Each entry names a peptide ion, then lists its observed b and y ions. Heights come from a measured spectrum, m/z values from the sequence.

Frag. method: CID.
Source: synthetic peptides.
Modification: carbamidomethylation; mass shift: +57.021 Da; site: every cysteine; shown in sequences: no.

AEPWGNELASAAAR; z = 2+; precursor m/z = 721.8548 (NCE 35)
246.156 [1](y(2)) 298.140 [1](b(3)) 317.193 [1](y(3)) 330.195 [1](y(7)^2) 388.230 [1](y(4)) 475.262 [3](y(5))
480.249 [1](y(10)^2) 484.219 [1](b(4)) 541.241 [1](b(5)) 546.299 [3](y(6)) 573.289 [1](y(11)^2) 621.815 [100](y(12)^2)
655.283 [1](b(6)) 659.383 [3](y(7)) 686.336 [1](y(13)^2) 784.326 [1](b(7)) 788.426 [1](y(8)) 897.410 [1](b(8))
902.469 [2](y(9)) 959.490 [5](y(10)) 968.447 [1](b(9)) 1055.479 [1](b(10)) 1126.516 [1](b(11)) 1145.570 [1](y(11))
1197.553 [1](b(12)) 1242.623 [2](y(12)) 1268.591 [1](b(13))

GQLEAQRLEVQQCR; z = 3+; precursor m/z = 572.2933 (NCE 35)
168.078 [1](y(2)^2) 175.119 [1](y(1)) 186.087 [9](b(2)) 296.137 [1](y(4)^2) 299.171 [8](b(3)) 335.150 [3](y(2))
345.671 [6](y(5)^2) 392.209 [2](b(7)^2) 410.193 [1](y(6)^2) 428.214 [4](b(4)) 448.751 [4](b(8)^2) 463.208 [9](y(3))
466.735 [1](y(7)^2) 499.251 [5](b(5)) 513.272 [15](b(9)^2) 544.785 [10](y(8)^2) 562.807 [22](b(10)^2) 591.267 [14](y(4))
608.814 [13](y(9)^2) 626.836 [12](b(11)^2) 644.333 [25](y(10)^2) 690.335 [17](y(5)) 708.854 [63](y(11)^2) 765.396 [100](y(12)^2)
770.880 [3](b(13)^2) 783.411 [1](b(7)) 819.378 [6](y(6)) 829.426 [1](y(13)^2) 896.495 [3](b(8)) 932.462 [1](y(7))
1025.537 [3](b(9)) 1124.606 [1](b(10)) 1252.664 [1](b(11))

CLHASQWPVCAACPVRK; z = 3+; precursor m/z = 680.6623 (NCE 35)
206.094 [1](b(3)^2) 250.171 [1](y(4)^2) 274.122 [10](b(2)) 285.129 [1](b(5)^2) 303.214 [8](y(2)) 330.187 [4](y(5)^2)
349.158 [7](b(6)^2) 401.224 [8](y(7)^2) 402.282 [8](y(3)) 411.181 [20](b(3)) 442.198 [12](b(7)^2) 481.239 [27](y(8)^2)
482.218 [28](b(4)) 490.724 [17](b(8)^2) 499.335 [35](y(4)) 530.773 [7](y(9)^2) 540.258 [21](b(9)^2) 569.250 [15](b(5))
579.300 [55](y(10)^2) 620.273 [15](b(10)^2) 659.366 [56](y(5)) 672.339 [100](y(11)^2) 691.311 [8](b(12)^2) 697.309 [13](b(6))
730.403 [37](y(6)) 736.368 [3](y(12)^2) 771.326 [3](b(13)^2) 779.885 [54](y(13)^2) 801.440 [30](y(7)) 815.403 [67](y(14)^2)
819.852 [8](b(14)^2) 869.387 [1](b(15)^2) 883.388 [69](b(7)) 883.932 [69](y(15)^2) 940.475 [8](y(16)^2) 947.437 [23](b(16)^2)
961.471 [46](y(8)) 1060.539 [7](y(9)) 1079.509 [11](b(9)) 1157.592 [13](y(10)) 1239.540 [1](b(10)) 1310.577 [2](b(11))
1381.614 [1](b(12)) 1541.645 [3](b(13)) 1638.697 [1](b(14))

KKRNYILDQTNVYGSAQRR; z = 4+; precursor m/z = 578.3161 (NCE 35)
166.114 [1](y(2)^2) 175.119 [1](y(1)) 177.443 [1](y(4)^3) 207.153 [1](b(3)^2) 225.461 [1](y(6)^3) 230.143 [1](y(3)^2)
230.806 [1](b(5)^3) 257.197 [1](b(2)) 264.174 [1](b(4)^2) 265.662 [1](y(4)^2) 306.196 [1](b(7)^3) 309.178 [1](y(5)^2)
312.839 [1](y(8)^3) 331.220 [1](y(2)) 337.688 [5](y(6)^2) 344.538 [1](b(8)^3) 345.706 [3](b(5)^2) 350.853 [1](y(9)^3)
384.535 [1](y(10)^3) 387.224 [1](b(9)^3) 402.248 [33](b(6)^2) 413.298 [1](b(3)) 419.220 [8](y(7)^2) 427.222 [1](y(11)^3)
458.790 [32](b(7)^2) 458.921 [32](b(11)^3) 459.279 [32](y(3)) 465.564 [1](y(12)^3) 468.754 [5](y(8)^2) 491.944 [2](b(12)^3)
503.259 [4](y(13)^3) 516.303 [26](b(8)^2) 525.776 [21](y(9)^2) 527.341 [5](b(4)) 530.316 [2](y(4)) 540.953 [2](y(14)^3)
546.298 [6](b(13)^3) 565.306 [8](b(14)^3) 580.333 [1](b(9)^2) 594.316 [1](b(15)^3) 595.308 [1](y(15)^3) 617.348 [2](y(5))
630.857 [8](b(10)^2) 640.329 [69](y(11)^2) 660.681 [1](b(17)^3) 674.369 [3](y(6)) 685.356 [10](y(17)^3) 687.878 [5](b(11)^2)
690.405 [7](b(5)) 697.842 [52](y(12)^2) 712.715 [5](b(18)^3) 728.054 [49](y(18)^3) 737.412 [5](b(12)^2) 754.384 [100](y(13)^2)
803.489 [8](b(6)) 810.926 [6](y(14)^2) 818.944 [1](b(13)^2) 837.433 [1](y(7)) 847.455 [1](b(14)^2) 890.971 [1](b(15)^2)
892.458 [1](y(15)^2) 916.573 [2](b(7)) 926.489 [1](b(16)^2) 936.501 [1](y(8)) 949.479 [1](y(16)^2) 990.518 [1](b(17)^2)
1027.530 [1](y(17)^2) 1031.600 [1](b(8)) 1050.544 [1](y(9)) 1151.592 [1](y(10)) 1159.658 [1](b(9))

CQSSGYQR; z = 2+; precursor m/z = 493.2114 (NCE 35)
175.119 [9](y(1)) 262.135 [2](y(4)^2) 289.096 [32](b(2)) 303.178 [12](y(2)) 305.651 [6](y(5)^2) 349.167 [7](y(6)^2)
376.129 [18](b(3)) 413.196 [6](y(7)^2) 463.161 [11](b(4)) 466.241 [14](y(3)) 520.182 [2](b(5)) 523.262 [37](y(4))
610.294 [32](y(5)) 697.326 [100](y(6)) 811.304 [5](b(7)) 825.385 [1](y(7))

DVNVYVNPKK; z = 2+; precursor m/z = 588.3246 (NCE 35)
215.103 [10](b(2)) 275.208 [2](y(2)) 293.190 [1](y(5)^2) 329.146 [31](b(3)) 372.261 [16](y(3)) 424.255 [2](y(7)^2)
428.214 [18](b(4)) 481.277 [29](y(8)^2) 486.303 [16](y(4)) 515.272 [1](b(9)^2) 530.811 [23](y(9)^2) 591.277 [1](b(5))
690.346 [5](b(6)) 748.435 [100](y(6)) 804.389 [4](b(7)) 847.504 [20](y(7)) 901.441 [1](b(8)) 961.547 [23](y(8))
1029.536 [6](b(9)) 1060.615 [1](y(9))

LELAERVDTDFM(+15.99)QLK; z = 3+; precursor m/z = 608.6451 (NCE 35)
243.134 [12](b(2)) 260.197 [1](y(2)) 268.149 [1](y(4)^2) 356.218 [2](b(3)) 388.255 [1](y(3)) 399.197 [1](y(6)^2)
406.237 [2](b(7)^2) 427.255 [2](b(4)) 449.721 [1](y(7)^2) 463.751 [2](b(8)^2) 507.234 [1](y(8)^2) 535.291 [4](y(4))
556.298 [1](b(5)) 556.768 [1](y(9)^2) 571.788 [2](b(10)^2) 634.819 [1](y(10)^2) 645.322 [1](b(11)^2) 682.359 [2](y(5))
699.340 [10](y(11)^2) 712.399 [1](b(6)) 718.840 [1](b(12)^2) 734.859 [21](y(12)^2) 782.869 [7](b(13)^2) 791.401 [100](y(13)^2)
797.386 [3](y(6)) 811.467 [3](b(7)) 839.411 [3](b(14)^2) 855.922 [7](y(14)^2) 898.434 [2](y(7)) 926.494 [1](b(8))
1013.461 [2](y(8)) 1027.542 [1](b(9)) 1112.529 [1](y(9))

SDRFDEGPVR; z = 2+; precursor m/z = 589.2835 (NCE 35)
175.119 [3](y(1)) 203.066 [1](b(2)) 274.187 [1](y(2)) 279.156 [1](y(5)^2) 311.135 [1](b(5)^2) 359.167 [5](b(3))
371.240 [2](y(3)) 404.167 [1](b(7)^2) 410.203 [1](y(7)^2) 428.262 [54](y(4)) 452.693 [2](b(8)^2) 488.254 [100](y(8)^2)
502.228 [1](b(9)^2) 506.236 [2](b(4)) 545.767 [1](y(9)^2) 557.304 [71](y(5)) 621.263 [76](b(5)) 672.331 [7](y(6))
750.305 [36](b(6)) 807.327 [6](b(7)) 819.400 [13](y(7)) 904.380 [1](b(8)) 975.501 [5](y(8)) 1003.448 [12](b(9))

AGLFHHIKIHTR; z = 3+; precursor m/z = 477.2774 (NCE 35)
138.587 [1](y(2)^2) 175.119 [3](y(1)) 207.116 [3](y(3)^2) 242.150 [11](b(3)) 263.642 [5](b(5)^2) 263.658 [5](y(4)^2)
276.167 [6](y(2)) 327.706 [11](y(5)^2) 332.172 [2](b(6)^2) 384.248 [14](y(6)^2) 388.714 [8](b(7)^2) 389.218 [4](b(4))
413.226 [25](y(3)) 452.761 [41](b(8)^2) 452.777 [41](y(7)^2) 509.303 [12](b(9)^2) 521.307 [40](y(8)^2) 526.277 [38](b(5))
526.310 [38](y(4)) 577.833 [11](b(10)^2) 594.841 [100](y(9)^2) 628.357 [5](b(11)^2) 651.383 [33](y(10)^2) 654.405 [15](y(5))
663.336 [13](b(6)) 679.894 [28](y(11)^2) 767.489 [7](y(6)) 776.420 [11](b(7)) 904.515 [7](b(8)) 904.548 [7](y(7))
1017.599 [1](b(9)) 1188.675 [1](y(9))

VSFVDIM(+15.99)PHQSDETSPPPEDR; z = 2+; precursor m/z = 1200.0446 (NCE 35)
419.188 [1](y(3)) 433.245 [1](b(4)) 516.241 [7](y(4)) 548.271 [5](b(5)) 585.784 [1](b(10)^2) 613.294 [16](y(5))
615.268 [3](y(11)^2) 629.300 [1](b(11)^2) 661.356 [5](b(6)) 679.297 [1](y(12)^2) 710.347 [100](y(6)) 751.335 [1](b(13)^2)
797.379 [28](y(7)) 808.391 [6](b(7)) 845.375 [1](b(15)^2) 898.427 [16](y(8)) 905.444 [1](b(8)) 942.428 [1](b(17)^2)
1027.469 [30](y(9)) 1042.503 [8](b(9)) 1106.994 [6](y(19)^2) 1112.989 [1](b(20)^2) 1142.496 [10](y(10)) 1170.561 [20](b(10))
1229.528 [27](y(11)) 1257.593 [3](b(11)) 1357.587 [10](y(12)) 1372.620 [14](b(12)) 1494.646 [3](y(13)) 1501.663 [5](b(13))
1591.698 [55](y(14)) 1602.710 [5](b(14)) 1689.742 [17](b(15)) 1738.734 [6](y(15)) 1786.795 [1](b(16)) 1851.818 [1](y(16))
1883.848 [1](b(17)) 1966.845 [1](y(17))

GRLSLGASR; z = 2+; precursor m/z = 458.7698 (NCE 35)
175.119 [34](y(1)) 195.608 [1](y(4)^2) 207.627 [1](b(4)^2) 214.130 [27](b(2)) 252.150 [1](y(5)^2) 262.151 [8](y(2))
264.169 [1](b(5)^2) 327.214 [6](b(3)) 328.198 [2](b(7)^2) 333.188 [7](y(3)) 352.208 [4](y(7)^2) 390.210 [71](y(4))
414.246 [12](b(4)) 430.259 [11](y(8)^2) 503.294 [41](y(5)) 527.330 [20](b(5)) 584.352 [21](b(6)) 590.326 [91](y(6))
655.389 [53](b(7)) 703.410 [100](y(7)) 742.421 [44](b(8)) 859.511 [1](y(8))

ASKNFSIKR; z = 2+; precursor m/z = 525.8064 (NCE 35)
159.076 [2](b(2)) 175.119 [23](y(1)) 201.111 [3](b(4)^2) 252.169 [1](y(4)^2) 287.171 [7](b(3)) 303.214 [12](y(2))
318.161 [1](b(6)^2) 374.703 [5](b(7)^2) 382.724 [8](y(6)^2) 401.214 [24](b(4)) 416.298 [11](y(3)) 446.772 [98](y(7)^2)
490.288 [51](y(8)^2) 503.330 [52](y(4)) 548.283 [13](b(5)) 635.315 [8](b(6)) 650.398 [58](y(5)) 748.399 [20](b(7))
764.441 [100](y(6)) 876.494 [20](b(8)) 892.536 [6](y(7)) 979.568 [1](y(8))